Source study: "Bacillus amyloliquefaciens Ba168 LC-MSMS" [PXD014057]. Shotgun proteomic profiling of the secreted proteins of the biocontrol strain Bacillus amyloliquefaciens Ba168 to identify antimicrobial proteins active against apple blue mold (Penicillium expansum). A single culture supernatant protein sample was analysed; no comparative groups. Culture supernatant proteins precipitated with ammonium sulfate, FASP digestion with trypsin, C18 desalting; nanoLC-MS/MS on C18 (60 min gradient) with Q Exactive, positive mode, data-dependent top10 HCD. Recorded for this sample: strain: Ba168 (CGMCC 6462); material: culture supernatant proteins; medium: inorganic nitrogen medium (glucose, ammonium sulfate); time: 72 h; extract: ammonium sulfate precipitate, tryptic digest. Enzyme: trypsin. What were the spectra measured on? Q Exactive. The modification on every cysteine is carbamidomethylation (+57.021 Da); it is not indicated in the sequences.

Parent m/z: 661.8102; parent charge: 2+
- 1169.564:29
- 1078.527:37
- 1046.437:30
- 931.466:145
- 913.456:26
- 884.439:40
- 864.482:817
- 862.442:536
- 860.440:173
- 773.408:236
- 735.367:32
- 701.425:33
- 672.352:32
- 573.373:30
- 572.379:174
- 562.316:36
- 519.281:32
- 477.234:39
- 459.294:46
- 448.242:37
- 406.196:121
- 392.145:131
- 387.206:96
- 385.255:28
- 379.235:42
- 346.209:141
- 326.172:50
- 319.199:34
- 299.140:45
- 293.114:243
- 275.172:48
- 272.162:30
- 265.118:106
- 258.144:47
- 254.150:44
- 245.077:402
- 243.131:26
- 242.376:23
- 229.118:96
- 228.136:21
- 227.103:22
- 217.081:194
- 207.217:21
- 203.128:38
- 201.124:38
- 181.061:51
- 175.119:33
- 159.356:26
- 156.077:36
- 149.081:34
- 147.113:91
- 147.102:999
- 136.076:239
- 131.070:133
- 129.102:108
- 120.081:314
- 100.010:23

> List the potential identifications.
DEFASPEVETAK
Confidence: 0.99

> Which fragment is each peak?
* 245.077 = b2
* 120.081 = imm. F
* 773.408 = y7
* 217.081 = a2
* 860.440 = y8
* 931.466 = y9
* 392.145 = b3
* 129.102 = y1-H2O
* 387.206 = y7 2+
* 147.113 = y1
* 326.172 = PEV internal
* 201.124 = y2-NH3
* 1078.527 = y10
* 448.242 = y4
* 319.199 = y3
* 913.456 = y9-H2O

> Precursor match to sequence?
The calculated m/z equals 661.8092; accordingly, the error equals +1.6 ppm.